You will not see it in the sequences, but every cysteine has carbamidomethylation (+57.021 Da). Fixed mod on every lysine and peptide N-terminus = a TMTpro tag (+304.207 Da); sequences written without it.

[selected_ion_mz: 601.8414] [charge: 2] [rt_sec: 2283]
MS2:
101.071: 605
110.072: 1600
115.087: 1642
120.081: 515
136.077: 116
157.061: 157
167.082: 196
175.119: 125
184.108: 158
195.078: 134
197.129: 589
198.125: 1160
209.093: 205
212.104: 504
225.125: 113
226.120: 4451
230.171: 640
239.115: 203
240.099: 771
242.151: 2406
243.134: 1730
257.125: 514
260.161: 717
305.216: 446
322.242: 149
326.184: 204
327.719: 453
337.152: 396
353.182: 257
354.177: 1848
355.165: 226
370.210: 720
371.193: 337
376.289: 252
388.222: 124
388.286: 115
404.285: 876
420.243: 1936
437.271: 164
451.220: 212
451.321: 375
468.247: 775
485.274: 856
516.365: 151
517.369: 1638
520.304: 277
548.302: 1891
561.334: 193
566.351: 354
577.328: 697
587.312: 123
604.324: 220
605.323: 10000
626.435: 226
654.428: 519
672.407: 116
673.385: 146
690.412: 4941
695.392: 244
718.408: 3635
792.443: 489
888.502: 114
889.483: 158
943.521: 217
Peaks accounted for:
m/z 101.071: imm. Q
m/z 198.125: int PQ-CO
m/z 226.120: int PQ
m/z 242.151: y2-H2O
m/z 243.134: y2-NH3
m/z 257.125: int QQ
m/z 260.161: y2
m/z 305.216: cleaved tag
m/z 354.177: int PQQ
m/z 370.210: y3-H2O
m/z 371.193: y3-NH3
m/z 388.222: y3
m/z 420.243: b1
m/z 468.247: y4-NH3
m/z 485.274: y4
m/z 520.304: a2
m/z 548.302: b2
m/z 577.328: a3
m/z 587.312: b3-H2O
m/z 605.323: b3
m/z 690.412: a4
m/z 718.408: b4
m/z 943.521: b6
ID: DQGIPQQL - almost certain
PTMs: only the fixed ones; Monoisotopic mass: 1201.6627 Da; Share of listed intensity explained: 72%; Cleavages seen: 6 of 7; Neutral mass: 1201.668 Da; Order not fixed by the main ion series: Q7-L8

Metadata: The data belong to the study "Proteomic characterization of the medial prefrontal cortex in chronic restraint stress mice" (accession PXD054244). The biological source of the sample is Mus musculus. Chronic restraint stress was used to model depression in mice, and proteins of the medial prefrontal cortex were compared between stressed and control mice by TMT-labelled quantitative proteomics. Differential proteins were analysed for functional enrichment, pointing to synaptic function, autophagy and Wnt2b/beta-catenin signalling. Sample details: material: medial prefrontal cortex. Protease for the digest: trypsin. Measured on Orbitrap Fusion Lumos.